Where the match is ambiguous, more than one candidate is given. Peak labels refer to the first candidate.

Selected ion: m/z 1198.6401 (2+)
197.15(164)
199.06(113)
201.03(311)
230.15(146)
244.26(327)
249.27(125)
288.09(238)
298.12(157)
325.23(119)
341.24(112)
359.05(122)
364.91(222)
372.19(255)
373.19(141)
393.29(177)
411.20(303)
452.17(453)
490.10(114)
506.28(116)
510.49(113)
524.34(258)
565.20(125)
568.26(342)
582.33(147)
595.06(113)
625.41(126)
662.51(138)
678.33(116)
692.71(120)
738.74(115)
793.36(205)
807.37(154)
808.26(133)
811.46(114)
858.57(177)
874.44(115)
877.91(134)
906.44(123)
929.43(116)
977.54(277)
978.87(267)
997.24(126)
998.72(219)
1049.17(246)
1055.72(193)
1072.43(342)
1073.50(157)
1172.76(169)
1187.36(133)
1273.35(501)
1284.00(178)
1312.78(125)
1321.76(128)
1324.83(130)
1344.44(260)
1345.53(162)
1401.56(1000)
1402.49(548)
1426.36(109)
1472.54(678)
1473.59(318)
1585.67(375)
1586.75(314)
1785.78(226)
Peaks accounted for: b2+ at 201.03; y4+ at 452.17; b8-H2O+ at 793.36; b8+ at 811.46; b9-H2O+ at 906.44; y8+ at 929.43; b10-H2O+ at 977.54; y20++ at 1049.17; y11+ at 1273.35; y12+ at 1344.44; y12+ isotope at 1345.53; y13+ at 1401.56; y13+ isotope at 1402.49; y14+ at 1472.54; y14+ isotope at 1473.59; y15+ at 1585.67; y15+ isotope at 1586.75; y17+ at 1785.78
Best candidate: ISVTPISLIAGATNETNYVSFAK
Reliability: 0.99
Formula: C108H174N26O35
Monoisotopic mass: 2395.2635 Da
Precursor mass error: +0.9 ppm
Matched intensity: 45%
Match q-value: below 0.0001
Source protein: UPF0210 protein HMPREF0389_00397 (HMPREF0389_00397, D6GS41)
Order taken from the database: I1-S2, T4-I6, S7-L8, T13-E15, T16-V19, S20-K23

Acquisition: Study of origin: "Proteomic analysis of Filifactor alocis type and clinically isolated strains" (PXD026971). Organism: Filifactor alocis. Conditions of this sample: material: cells; medium: fastidious anaerobe agar; time: 3 days; extract: tryptic digest (PreOmics iST). The protease used was trypsin. Which instrument and fragmentation? Orbitrap Fusion and HCD. MS2 resolution: low (0.5 m/z tolerance).